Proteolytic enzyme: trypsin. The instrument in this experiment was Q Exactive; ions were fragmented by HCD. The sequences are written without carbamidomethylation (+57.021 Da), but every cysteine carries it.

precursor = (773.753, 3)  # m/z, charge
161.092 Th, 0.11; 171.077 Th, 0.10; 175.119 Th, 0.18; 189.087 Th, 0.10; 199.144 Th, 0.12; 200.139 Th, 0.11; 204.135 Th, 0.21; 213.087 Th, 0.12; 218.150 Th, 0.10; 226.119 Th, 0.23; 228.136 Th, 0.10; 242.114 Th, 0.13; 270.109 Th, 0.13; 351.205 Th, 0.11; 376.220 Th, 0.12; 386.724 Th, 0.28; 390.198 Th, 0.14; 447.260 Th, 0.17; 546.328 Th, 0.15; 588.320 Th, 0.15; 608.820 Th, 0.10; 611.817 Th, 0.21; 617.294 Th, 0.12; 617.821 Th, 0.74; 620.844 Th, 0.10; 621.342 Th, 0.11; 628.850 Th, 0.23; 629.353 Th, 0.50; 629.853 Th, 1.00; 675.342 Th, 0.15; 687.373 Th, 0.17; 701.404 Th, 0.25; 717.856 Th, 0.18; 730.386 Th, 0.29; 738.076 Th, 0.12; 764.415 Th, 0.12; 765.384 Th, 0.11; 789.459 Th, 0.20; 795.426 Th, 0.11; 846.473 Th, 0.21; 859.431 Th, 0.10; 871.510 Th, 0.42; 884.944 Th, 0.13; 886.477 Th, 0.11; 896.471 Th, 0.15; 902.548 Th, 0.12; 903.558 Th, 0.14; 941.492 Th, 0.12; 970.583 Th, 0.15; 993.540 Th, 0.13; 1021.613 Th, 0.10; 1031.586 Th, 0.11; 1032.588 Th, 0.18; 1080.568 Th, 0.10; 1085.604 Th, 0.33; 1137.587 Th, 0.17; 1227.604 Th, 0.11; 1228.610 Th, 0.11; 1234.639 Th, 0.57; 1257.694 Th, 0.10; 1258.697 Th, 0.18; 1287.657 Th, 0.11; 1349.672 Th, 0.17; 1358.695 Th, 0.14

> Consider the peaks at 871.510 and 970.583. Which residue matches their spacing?
The spacing of 99.073 matches valine (V), whose residue mass is 99.068.

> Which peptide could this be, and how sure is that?
  KM[+15.9949]LAQLAVVDPGSFSNVVATAKG	very high, 99%

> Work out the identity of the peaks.
int VV 199.144
int AK 200.139
y2+ 204.135
int DP 213.087
int PGS 242.114
int DPG 270.109
b6++ 351.205
y4+ 376.220
b7++ 386.724
y5+ 447.260
y6+ 546.328
b5+ 588.320
y13-H2O++ 608.820
y13++ 617.821
y14++ 675.342
b6+ 701.404
y9+ 846.473
b8+ 871.510
b9+ 970.583
y10+ 993.540
y11+ 1080.568
b10+ 1085.604
y12+ 1137.587
y13+ 1234.639
y14+ 1349.672

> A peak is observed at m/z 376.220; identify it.
The ion observed at m/z 376.220 is y4+. It represents the last 4 residues (TAKG), charge 1+.

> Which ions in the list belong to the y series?
y2, y4, y5, y6, y9, y10, y11, y12, y13 and y14.

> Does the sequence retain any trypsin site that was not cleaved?
2, C-terminal to K1 and K22.